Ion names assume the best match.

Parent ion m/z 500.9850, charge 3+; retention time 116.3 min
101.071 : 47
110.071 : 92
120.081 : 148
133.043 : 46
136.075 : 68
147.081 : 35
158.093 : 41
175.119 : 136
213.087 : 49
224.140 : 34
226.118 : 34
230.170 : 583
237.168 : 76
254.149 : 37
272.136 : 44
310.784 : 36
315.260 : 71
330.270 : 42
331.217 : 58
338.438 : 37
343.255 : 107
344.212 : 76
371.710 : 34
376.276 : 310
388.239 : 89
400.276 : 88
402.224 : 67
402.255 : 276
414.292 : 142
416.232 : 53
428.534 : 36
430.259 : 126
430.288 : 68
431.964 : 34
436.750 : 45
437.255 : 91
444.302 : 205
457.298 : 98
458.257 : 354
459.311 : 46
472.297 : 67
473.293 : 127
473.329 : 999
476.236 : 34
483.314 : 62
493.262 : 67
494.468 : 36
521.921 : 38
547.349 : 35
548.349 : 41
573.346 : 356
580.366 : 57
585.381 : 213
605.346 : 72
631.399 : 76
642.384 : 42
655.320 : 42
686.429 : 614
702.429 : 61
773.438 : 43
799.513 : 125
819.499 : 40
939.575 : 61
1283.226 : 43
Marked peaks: {"y1": 376.276, "y2": 473.329, "y2^2": 237.168, "y4": 631.399, "y5": 702.429, "b1": 343.255, "b2": 444.302, "b3": 573.346, "b4": 686.429, "b5": 799.513, "b7-H2O": 939.575, "a1": 315.260, "intact tag": 230.170}
Match: (tmt)-LTEIIASAPK(tmt)
Reliability: very high, 99%
Also possible: -
Formula: C63[13C]8H123N13[15N]2O19; Precursor mass error: +0.2 ppm; Matched intensity: 49%; Cleavages seen: 8 of 9; From protein: Nuclear export mediator factor (NEMF, A0ABI7WHG4); Taxon: Felis catus; Measured neutral mass: 1499.933 Da; Residues whose order the peaks leave open: S7-A8

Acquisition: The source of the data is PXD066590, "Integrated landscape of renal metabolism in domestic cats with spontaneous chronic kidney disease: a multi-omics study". The specimen is from Felis catus. Sample details: material: kidney medulla. The protease used was trypsin. MS/MS acquired on Orbitrap Fusion Lumos.